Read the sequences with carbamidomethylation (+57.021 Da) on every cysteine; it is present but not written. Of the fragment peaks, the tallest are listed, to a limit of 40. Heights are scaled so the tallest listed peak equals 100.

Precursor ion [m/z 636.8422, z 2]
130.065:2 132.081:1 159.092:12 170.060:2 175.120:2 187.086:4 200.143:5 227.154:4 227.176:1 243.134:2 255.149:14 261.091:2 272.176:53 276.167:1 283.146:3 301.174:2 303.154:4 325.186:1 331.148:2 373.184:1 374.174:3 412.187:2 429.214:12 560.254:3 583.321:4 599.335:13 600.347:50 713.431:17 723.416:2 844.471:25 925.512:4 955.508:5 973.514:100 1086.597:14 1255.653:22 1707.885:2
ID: WIEMLPLNTR
Reliability: 99%
PTMs: none; Formula: C58H93N15O15S; Calculated mass: 1271.6696 Da; Error: +0.2 ppm; Share of listed intensity explained: 78%; Bonds covered: 7 of 9; Species: Trichoplusia ni; Measured neutral mass: 1271.670 Da; Stretches of unproven order: P6-N8
What each peak is:
mz,ion
159.092,imm W
175.120,y1+
243.134,internal IE
261.091,internal EM
272.176,a2+
276.167,y2+
325.186,internal PLN
373.184,y3-NH3+
374.174,internal IEM
429.214,b3+
560.254,b4+
583.321,y5-NH3+
600.347,y5+
713.431,y6+
844.471,y7+
955.508,y8-H2O+
973.514,y8+
1086.597,y9+

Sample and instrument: Species in the dataset: Spodoptera frugiperda and Trichoplusia ni. Sample details: strain: High Five; material: cells; extract: tryptic peptides, high pH reversed-phase prefractionated; method: MaxQuant Andromeda peak list, HCD FTMS. Digestion: trypsin. Fragments with a clear isotope pattern were recalculated as singly charged ions.